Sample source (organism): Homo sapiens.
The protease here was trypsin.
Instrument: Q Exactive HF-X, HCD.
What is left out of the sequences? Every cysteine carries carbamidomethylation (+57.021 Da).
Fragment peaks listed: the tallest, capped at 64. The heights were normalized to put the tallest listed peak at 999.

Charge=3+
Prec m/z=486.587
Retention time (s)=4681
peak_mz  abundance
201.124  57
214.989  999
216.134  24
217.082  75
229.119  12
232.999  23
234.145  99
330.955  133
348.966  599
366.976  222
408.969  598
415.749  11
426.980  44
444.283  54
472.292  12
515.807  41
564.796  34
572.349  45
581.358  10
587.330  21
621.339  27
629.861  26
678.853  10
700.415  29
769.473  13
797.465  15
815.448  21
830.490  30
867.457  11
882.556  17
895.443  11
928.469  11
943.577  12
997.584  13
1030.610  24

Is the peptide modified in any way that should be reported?
Yes, modified as follows: phosphorylation on T8.

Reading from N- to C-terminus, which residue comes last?
That is lysine (K).

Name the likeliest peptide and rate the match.
TDLSIFRT[Phospho]PISK
Conf.: 0.99

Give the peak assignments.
[(234.145, "y2"), (217.082, "b2"), (444.283, "y4"), (572.349, "y10-H3PO4++"), (515.807, "y9-H3PO4++"), (564.796, "y9++"), (830.490, "y7-H3PO4"), (621.339, "y10++"), (629.861, "y11-H3PO4++"), (216.134, "y2-H2O"), (1030.610, "y9-H3PO4"), (815.448, "b7-H2O"), (472.292, "y8-H3PO4++"), (943.577, "y8-H3PO4"), (928.469, "y7"), (415.749, "y7-H3PO4++"), (678.853, "y11++")]

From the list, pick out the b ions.
b2.

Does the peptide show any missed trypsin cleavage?
1 left uncut: after R7.

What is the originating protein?
Abnormal spindle-like microcephaly-associated protein (ASPM, Q8IZT6), residues 640 to 651.

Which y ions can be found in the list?
y2, y4, y7, y9, y10 and y11.